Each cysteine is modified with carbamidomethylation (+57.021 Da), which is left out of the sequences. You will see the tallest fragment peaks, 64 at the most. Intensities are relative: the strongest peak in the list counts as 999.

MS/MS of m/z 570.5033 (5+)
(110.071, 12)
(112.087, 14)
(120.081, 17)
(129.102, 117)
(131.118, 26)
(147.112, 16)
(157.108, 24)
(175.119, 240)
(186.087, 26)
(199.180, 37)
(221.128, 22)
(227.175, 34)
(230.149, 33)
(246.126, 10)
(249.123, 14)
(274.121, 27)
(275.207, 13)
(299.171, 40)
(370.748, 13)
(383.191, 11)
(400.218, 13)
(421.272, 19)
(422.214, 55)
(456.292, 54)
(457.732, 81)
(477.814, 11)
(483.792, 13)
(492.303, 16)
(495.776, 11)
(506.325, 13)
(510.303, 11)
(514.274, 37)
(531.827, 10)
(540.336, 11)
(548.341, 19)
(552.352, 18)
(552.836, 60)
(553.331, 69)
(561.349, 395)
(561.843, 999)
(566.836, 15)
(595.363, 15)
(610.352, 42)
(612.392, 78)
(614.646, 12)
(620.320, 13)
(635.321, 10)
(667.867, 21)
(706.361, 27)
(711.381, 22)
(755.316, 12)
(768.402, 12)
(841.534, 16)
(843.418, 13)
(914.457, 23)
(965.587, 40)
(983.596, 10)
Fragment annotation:
- 147.112: y1
- 275.207: y2
- 566.836: y10++
- 610.352: y11++
- 667.867: y12++
- 711.381: y13++
- 768.402: y14++
- 620.320: y17+++
- 274.121: b2
- 635.321: b5
- 495.776: b8++
- 129.102: y1-H2O
- 246.126: a2
- 120.081: immonium F
Potential peptides: {"LCTFILKNPPENSDSGTGKKEKEKK": "probable, 90%"}
Chemical formula: C123H206N34O41S
Calculated mass: 2847.4800 Da
Explained intensity: 11%
Source protein: Eukaryotic translation initiation factor 5 (EIF5, P55010)
Residues: 137-161
Species: Homo sapiens
Precursor neutral mass: 2847.480 Da
Order taken from the database: L1-C2, T3-I5, L6-N8, P9-E11, G16-E23

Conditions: In terms of species, the sample is from Homo sapiens. enzyme=trypsin. The method of fragmentation was HCD.